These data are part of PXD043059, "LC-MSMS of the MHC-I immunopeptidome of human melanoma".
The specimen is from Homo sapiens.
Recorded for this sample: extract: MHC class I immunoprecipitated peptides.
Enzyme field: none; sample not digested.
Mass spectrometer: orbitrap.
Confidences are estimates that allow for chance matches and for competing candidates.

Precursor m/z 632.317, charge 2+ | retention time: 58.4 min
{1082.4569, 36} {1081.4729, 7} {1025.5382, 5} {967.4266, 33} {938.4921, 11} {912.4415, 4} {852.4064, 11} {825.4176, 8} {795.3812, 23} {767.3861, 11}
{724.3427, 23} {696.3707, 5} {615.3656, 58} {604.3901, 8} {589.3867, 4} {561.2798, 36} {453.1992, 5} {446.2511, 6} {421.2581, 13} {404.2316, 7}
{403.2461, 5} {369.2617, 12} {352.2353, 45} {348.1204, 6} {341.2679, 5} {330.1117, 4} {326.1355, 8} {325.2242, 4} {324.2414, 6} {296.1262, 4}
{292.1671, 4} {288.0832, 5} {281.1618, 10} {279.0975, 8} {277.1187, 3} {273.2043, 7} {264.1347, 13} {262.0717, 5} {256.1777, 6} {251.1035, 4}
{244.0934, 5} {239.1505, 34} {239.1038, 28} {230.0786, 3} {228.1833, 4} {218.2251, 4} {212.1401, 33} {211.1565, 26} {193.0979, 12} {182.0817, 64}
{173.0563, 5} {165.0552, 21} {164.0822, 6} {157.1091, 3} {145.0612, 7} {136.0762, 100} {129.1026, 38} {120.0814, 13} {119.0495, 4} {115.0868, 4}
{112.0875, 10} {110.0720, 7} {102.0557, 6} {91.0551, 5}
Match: KYKEFELSGY
Probability: 0.99
Formula: C60H86N12O18
Calculated monoisotopic mass: 1262.6183 Da
Cleavages seen: 6 of 9
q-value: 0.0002
Source protein: DNA mismatch repair protein Mlh3 (MLH3, Q9UHC1)
Protein's organism: Homo sapiens
Assignments: {"102.0557": "immonium E", "120.0814": "immonium F", "136.0762": "immonium Y", "182.0817": "y1", "239.1038": "y2", "292.1671": "b2", "326.1355": "y3", "696.3707": "b5", "825.4176": "b6", "1025.5382": "b8"}